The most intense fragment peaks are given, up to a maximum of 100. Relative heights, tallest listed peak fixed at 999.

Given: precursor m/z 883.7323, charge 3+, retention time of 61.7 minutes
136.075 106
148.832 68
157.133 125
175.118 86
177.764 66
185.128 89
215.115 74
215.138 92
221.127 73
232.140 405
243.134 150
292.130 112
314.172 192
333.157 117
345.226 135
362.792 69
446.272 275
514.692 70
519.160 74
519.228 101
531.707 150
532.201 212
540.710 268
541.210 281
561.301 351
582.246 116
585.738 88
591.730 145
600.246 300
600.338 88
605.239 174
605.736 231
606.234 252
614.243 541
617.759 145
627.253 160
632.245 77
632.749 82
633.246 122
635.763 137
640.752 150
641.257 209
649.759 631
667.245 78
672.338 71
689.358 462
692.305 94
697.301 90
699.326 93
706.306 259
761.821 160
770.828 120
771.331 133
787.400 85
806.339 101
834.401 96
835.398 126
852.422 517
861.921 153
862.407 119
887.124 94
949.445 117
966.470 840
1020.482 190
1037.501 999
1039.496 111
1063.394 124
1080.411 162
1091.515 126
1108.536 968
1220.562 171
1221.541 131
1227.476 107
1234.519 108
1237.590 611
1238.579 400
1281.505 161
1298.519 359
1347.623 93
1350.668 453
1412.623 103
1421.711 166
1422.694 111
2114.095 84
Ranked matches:
  QM[+15.9949]REM[+15.9949]EENFALEAANYEDTIGR | fairly high
Mods: oxidation on M2 and oxidation on M5
Monoisotopic mass: 2648.1483 Da
Precursor error: +10.1 ppm
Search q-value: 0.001
Protein match: Vimentin (Vim, Q3TFD9)
Taxon: Mus musculus
Observed mass: 2648.175 Da
Order not shown by the fragments: Q1-N8, A14-E17
Matched peaks: imm(Y) at 136.075; int(AL-CO) at 157.133; y1+ at 175.118; int(AL) at 185.128; y2-NH3+ at 215.115; int(TI) at 215.138; y2+ at 232.140; int(LE) at 243.134; int(ALE) at 314.172; int(NFA) at 333.157; y3+ at 345.226; y4+ at 446.272; b8-H2O++ at 531.707; b8-NH3++ at 532.201; b8++ at 540.710; b8++ M+1 at 541.210; y5+ at 561.301; b9-H2O++ at 605.239; b9-NH3++ at 605.736; b9-NH3++ M+1 at 606.234; b9++ at 614.243; b10-H2O++ at 640.752; b10-NH3++ at 641.257; b10++ at 649.759; y6-H2O+ at 672.338; b11-H2O++ at 697.301; b11++ at 706.306; b12-H2O++ at 761.821; b12++ at 770.828; b12++ M+1 at 771.331; b13++ at 806.339; y7-H2O+ at 835.398; y8-H2O+ at 949.445; y9-H2O+ at 1020.482; b8-NH3+ at 1063.394; b8+ at 1080.411; y10-H2O+ at 1091.515; y11-H2O+ at 1220.562; y11-NH3+ at 1221.541; b9+ at 1227.476; b10-CH4SO+ at 1234.519; y11+ at 1238.579; b10-NH3+ at 1281.505; b10+ at 1298.519; y13+ at 1422.694

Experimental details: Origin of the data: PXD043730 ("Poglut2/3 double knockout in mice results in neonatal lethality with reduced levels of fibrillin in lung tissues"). The sample was prepared from Mus musculus. The digesting enzyme was trypsin. The spectra come from Q Exactive, and fragmentation was by HCD.